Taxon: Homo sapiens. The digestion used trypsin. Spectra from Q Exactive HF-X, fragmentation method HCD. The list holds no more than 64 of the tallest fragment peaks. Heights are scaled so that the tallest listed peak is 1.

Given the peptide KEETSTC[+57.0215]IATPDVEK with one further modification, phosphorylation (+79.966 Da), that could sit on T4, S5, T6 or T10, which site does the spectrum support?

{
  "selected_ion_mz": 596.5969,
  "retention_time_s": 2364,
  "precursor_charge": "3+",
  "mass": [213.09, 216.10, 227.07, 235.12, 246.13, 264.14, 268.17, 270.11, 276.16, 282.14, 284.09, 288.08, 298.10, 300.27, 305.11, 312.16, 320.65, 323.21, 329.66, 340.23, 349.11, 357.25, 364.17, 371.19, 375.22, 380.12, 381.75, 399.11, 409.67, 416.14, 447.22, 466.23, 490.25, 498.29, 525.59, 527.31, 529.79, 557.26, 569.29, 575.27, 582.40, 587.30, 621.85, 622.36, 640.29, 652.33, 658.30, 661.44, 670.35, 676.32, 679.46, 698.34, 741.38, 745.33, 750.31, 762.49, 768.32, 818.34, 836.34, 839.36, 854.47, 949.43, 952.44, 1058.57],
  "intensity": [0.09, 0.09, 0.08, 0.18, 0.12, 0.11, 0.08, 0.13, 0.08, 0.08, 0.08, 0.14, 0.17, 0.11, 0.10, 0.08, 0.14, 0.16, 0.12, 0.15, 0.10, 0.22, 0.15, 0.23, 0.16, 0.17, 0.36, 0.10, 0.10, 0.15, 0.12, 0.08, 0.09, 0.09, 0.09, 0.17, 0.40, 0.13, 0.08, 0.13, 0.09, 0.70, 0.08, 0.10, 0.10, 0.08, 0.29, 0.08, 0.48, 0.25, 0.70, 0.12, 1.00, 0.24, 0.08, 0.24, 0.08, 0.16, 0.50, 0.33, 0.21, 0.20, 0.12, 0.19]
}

The site is T10, and the peptide is written KEETSTC[+57.0215]IAT[+79.9663]PDVEK. Evidence: b6 at 676.32, b7 at 836.34 and y7 at 839.36. Fits T10. Does not fit T6. Judged by b6 at 676.32, b7 at 836.34 and y7 at 839.36, the fit is to T10 and not to S5. Evidence: b6 at 676.32, b7 at 836.34 and y7 at 839.36. Fits T10. Does not fit T4.

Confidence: 99%
Fragment annotation: 741.38 is y7-H3PO4, 587.30 is y5, 836.34 is b7, 670.35 is y6-H3PO4, 839.36 is y7, 658.30 is b6-H2O, 676.32 is b6, 371.19 is y7-H3PO4(2+), 854.47 is y8-H3PO4, 949.43 is b8, 818.34 is b7-H2O, 375.22 is y3, 575.27 is b5, 557.26 is b5-H2O, 329.66 is b6-H2O(2+), 952.44 is y8, 409.67 is b7-H2O(2+), 490.25 is y4, 213.09 is int PD, 312.16 is int PDV, 276.16 is y2, 768.32 is y6, 569.29 is y5-H2O, 750.31 is y6-H2O